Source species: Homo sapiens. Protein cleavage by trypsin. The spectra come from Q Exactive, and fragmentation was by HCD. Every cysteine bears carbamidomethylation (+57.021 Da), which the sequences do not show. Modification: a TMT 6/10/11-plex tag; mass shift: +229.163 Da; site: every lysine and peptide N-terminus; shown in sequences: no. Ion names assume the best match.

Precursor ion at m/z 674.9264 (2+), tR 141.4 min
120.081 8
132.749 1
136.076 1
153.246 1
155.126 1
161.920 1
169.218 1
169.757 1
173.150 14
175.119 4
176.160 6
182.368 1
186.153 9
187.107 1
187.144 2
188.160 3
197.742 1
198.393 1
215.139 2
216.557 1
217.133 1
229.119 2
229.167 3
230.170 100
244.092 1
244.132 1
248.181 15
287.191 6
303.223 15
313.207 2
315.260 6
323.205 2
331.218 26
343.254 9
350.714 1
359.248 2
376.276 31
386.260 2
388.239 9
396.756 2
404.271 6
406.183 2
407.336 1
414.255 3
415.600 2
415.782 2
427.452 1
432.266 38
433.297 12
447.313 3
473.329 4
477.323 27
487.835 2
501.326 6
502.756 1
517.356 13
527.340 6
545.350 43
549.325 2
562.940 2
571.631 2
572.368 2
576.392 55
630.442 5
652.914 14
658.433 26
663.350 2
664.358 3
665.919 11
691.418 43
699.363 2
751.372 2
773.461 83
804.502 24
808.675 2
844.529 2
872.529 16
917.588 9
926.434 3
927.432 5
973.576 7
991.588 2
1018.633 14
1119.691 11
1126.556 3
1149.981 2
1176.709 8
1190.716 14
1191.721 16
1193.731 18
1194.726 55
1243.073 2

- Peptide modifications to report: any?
  The answer is no.

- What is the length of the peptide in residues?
  The peptide has 8 residues.

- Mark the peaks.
  187.144 -> internal TL-CO; 215.139 -> internal TL; 229.119 -> internal VE; 230.170 -> whole tag; 303.223 -> a1; 331.218 -> b1; 359.248 -> y1-NH3; 376.276 -> y1; 404.271 -> a2; 414.255 -> b2-H2O; 432.266 -> b2; 517.356 -> a3; 527.340 -> b3-H2O; 545.350 -> b3; 576.392 -> y3; 665.919 -> parent-H2O²⁺; 773.461 -> b5; 804.502 -> y5; 917.588 -> y6; 973.576 -> b7; 1018.633 -> y7

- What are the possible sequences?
  TTLVESLK (strong)

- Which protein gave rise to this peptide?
  Death-associated protein kinase 1 (DAPK1, P53355), residues 701 to 708.